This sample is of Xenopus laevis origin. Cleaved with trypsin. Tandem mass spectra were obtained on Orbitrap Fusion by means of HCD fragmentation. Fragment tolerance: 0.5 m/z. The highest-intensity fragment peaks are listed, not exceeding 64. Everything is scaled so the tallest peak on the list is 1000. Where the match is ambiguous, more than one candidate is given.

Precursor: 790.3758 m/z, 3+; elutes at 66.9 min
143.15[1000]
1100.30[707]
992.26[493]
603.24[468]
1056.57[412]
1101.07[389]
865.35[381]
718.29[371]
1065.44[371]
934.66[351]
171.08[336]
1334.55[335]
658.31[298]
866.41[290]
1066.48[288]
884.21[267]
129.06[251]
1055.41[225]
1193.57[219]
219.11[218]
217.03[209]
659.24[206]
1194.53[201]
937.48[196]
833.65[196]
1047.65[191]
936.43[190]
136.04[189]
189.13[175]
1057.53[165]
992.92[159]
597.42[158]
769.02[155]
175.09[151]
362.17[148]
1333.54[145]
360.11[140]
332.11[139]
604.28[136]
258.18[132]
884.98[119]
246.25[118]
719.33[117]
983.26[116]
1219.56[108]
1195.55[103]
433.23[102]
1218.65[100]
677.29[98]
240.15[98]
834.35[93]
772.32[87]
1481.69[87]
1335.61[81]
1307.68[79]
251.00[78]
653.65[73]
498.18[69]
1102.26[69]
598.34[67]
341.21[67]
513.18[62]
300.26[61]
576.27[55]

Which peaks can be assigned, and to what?
175.09 -> y1 +R | 246.25 -> y2 +A | 360.11 -> y3 +N | 718.29 -> y7 | 865.35 -> y8 +F | 433.23 -> y8²⁺ | 936.43 -> y9 +A | 1065.44 -> y10 +E | 1193.57 -> y11 +K | 597.42 -> y11²⁺ | 653.65 -> y12²⁺ +L | 769.02 -> y14²⁺ +ET | 513.18 -> y14³⁺ | 833.65 -> y15²⁺ +E | 934.66 -> y17²⁺ +TT | 992.26 -> y18²⁺ +D | 1056.57 -> y19²⁺ +E | 1100.30 -> y20²⁺ +S | 171.08 -> b2 +GL | 258.18 -> b3 +S | 1047.65 -> y19-H2O²⁺ | 240.15 -> b3-H2O | 143.15 -> a2 | 603.24 -> y6 or b6 | 884.21 -> y16²⁺ or b16²⁺ | 719.33 -> y7 M+1 | 1066.48 -> y10 M+1 | 1194.53 -> y11 M+1

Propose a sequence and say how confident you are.
GLSEDTTEETLKEAFDGSVNAR, probability 0.99